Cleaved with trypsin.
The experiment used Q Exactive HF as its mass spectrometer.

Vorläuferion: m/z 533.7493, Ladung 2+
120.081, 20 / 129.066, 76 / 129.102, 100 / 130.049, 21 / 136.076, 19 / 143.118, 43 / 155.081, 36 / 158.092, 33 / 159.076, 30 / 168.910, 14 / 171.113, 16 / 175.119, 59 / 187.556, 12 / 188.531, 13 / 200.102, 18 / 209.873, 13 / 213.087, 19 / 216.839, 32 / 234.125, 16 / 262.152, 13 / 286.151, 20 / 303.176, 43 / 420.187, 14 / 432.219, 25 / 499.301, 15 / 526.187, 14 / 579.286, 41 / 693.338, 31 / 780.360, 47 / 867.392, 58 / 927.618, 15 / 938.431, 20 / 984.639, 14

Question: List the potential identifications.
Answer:
1) GAASSNFEQR (confidence 0.99)

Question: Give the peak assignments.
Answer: 175.119 -> y1, 303.176 -> y2, 432.219 -> y3, 579.286 -> y4, 693.338 -> y5, 780.360 -> y6, 867.392 -> y7, 938.431 -> y8, 129.066 -> b2, 200.102 -> b3, 158.092 -> y1-NH3, 286.151 -> y2-NH3, 159.076 -> internal-AS, 120.081 -> immonium F

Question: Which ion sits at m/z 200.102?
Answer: m/z 200.102, ion b3, the first 3 residues (GAA), charge 1+.